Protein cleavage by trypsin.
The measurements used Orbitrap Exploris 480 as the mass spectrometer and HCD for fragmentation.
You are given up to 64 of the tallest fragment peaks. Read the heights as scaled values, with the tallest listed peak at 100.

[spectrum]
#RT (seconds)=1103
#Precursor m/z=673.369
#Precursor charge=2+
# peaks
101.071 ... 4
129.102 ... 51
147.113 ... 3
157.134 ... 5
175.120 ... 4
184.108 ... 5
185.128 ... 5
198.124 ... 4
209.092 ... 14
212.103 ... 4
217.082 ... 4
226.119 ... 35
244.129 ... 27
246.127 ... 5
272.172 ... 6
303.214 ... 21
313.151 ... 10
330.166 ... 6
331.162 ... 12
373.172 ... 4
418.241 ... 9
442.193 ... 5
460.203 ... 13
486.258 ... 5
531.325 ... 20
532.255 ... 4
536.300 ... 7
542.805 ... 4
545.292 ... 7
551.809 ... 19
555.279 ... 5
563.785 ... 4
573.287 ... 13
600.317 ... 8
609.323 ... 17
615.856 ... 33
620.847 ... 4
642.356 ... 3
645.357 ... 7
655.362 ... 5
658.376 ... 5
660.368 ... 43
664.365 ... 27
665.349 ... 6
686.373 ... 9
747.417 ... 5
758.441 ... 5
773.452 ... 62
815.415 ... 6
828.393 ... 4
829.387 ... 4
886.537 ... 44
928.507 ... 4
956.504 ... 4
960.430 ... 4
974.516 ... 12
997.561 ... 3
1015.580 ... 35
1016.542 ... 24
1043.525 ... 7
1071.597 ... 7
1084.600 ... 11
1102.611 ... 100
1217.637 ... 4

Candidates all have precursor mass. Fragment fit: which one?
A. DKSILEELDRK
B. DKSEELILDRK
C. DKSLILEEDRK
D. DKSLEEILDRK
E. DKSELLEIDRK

The answer is DKSELLEIDRK, option E. b and y ions with a match: 16 for A, 16 for B, 12 for C, 16 for D and 20 for E.

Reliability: secure
Fragment ions: 1102.61: y9 | 773.45: y6 | 129.10: y1-H2O | 886.54: y7 | 660.37: y5 | 226.12: b2-H2O | 1015.58: y8 | 615.86: y10^2 | 244.13: b2 | 664.37: precursor-H2O^2 | 303.21: y2 | 531.33: y4 | 551.81: y9^2 | 460.20: b4 | 573.29: b5 | 331.16: b3 | 1084.60: y9-H2O | 313.15: b3-H2O | 686.37: b6 | 418.24: y3 | 600.32: b10^2 | 545.29: a5 | 1043.53: b9 | 815.42: b7 | 330.17: internal SEL | 442.19: b4-H2O | 555.28: b5-H2O | 658.38: a6 | 542.81: y9-H2O^2 | 217.08: internal SE | 928.51: b8 | 642.36: y5-H2O | 997.56: y8-H2O | 147.11: y1